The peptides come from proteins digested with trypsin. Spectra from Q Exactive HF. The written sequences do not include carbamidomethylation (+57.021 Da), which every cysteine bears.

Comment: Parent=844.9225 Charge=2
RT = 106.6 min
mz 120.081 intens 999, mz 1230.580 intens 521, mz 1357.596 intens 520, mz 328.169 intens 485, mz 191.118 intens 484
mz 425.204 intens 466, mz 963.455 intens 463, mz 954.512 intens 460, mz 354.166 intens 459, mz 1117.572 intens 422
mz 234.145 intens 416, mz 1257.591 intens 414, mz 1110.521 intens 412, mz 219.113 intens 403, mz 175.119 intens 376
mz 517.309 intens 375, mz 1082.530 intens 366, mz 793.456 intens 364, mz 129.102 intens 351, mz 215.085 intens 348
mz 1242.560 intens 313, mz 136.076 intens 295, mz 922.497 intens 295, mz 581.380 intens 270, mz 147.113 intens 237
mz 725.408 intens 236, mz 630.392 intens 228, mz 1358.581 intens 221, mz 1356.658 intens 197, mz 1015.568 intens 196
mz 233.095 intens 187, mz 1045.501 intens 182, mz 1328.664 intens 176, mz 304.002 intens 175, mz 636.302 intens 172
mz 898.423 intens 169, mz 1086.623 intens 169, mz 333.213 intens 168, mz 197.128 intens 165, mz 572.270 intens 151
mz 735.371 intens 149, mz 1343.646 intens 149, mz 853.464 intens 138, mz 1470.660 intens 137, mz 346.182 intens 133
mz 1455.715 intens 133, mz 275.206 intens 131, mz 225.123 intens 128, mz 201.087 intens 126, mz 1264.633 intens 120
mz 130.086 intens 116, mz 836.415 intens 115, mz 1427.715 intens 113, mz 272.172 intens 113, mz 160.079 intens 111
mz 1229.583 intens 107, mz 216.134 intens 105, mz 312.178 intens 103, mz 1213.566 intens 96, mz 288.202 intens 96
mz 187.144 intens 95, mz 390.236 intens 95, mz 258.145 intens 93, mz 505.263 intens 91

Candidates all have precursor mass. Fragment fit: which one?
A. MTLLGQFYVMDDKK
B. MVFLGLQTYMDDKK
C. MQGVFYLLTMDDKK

A
A count of matched b and y ions gives 12 for A, 5 for B and 5 for C.

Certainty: almost certain
Fragment matches: 120.081 [imm. F]; 129.102 [y1-18]; 130.086 [y1-17]; 136.076 [imm. Y]; 147.113 [y1]; 215.085 [b2-18]; 233.095 [b2]; 275.206 [y2]; 328.169 [b3-18]; 346.182 [b3]; 390.236 [y3]; 505.263 [y4]; 636.302 [y5]; 735.371 [y6]; 836.415 [prec-17^2]; 898.423 [y7]; 1045.501 [y8]; 1213.566 [y10-17]; 1230.580 [y10]; 1343.646 [y11]
Further peaks fit a co-eluting peptide: AFLDCCEYITQLR (2+), giving 175.119 [y1]; 219.113 [b2]; 288.202 [y2]; 517.309 [y4]; 630.392 [y5]; 793.456 [y6]; 922.497 [y7]; 1082.530 [y8]; 1242.560 [y9]